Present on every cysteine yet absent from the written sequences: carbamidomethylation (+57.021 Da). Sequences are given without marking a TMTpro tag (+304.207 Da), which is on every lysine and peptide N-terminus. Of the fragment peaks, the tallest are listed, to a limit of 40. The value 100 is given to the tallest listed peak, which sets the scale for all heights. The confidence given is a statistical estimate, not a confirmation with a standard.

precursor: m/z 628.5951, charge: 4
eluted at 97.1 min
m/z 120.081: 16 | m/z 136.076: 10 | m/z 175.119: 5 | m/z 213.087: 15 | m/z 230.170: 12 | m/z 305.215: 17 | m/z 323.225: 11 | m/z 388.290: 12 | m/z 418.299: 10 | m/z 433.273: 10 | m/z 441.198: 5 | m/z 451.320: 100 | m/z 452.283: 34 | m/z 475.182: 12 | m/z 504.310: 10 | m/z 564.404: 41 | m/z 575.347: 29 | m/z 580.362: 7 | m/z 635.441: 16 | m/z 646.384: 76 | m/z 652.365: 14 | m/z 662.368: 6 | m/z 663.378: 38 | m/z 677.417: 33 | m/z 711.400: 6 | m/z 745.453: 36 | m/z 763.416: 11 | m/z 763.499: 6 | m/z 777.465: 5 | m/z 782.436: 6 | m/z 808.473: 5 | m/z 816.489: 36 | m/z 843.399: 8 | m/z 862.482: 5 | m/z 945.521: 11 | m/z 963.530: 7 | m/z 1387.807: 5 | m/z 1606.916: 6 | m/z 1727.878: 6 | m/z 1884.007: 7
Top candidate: QAAAVALTDEPDFDGAALK
ID confidence: very strong
Other contenders: none found
Modifications: only the fixed ones
Chemical formula: C99[13C]14H181N23[15N]4O36
Theoretical neutral mass: 2510.3514 Da
Precursor mass error: -0.0 ppm
Intensity explained: 60%
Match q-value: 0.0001
From protein: Something about silencing protein 10 (Utp3, Q9JI13)
Location: 349-367
Taxon: Mus musculus
Annotated peaks: y(1)+ = 451.320; y(2)+ = 564.404; y(3)+ = 635.441; y(5)+ = 763.499; b(1)+ = 433.273; b(2)+ = 504.310; b(3)+ = 575.347; b(4)+ = 646.384; b(5)+ = 745.453; b(6)+ = 816.489; internal-PD = 213.087; internal-PDFD = 475.182; immonium F = 120.081; cleaved tag = 305.215

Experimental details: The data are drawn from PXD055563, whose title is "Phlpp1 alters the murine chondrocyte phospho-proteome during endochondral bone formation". Organism(s): Mus musculus. Recorded for this sample: material: chondrocytes; extract: total protein (unenriched); fraction: 08. The enzyme used for digestion was trypsin. Which instrument? Orbitrap Fusion Lumos.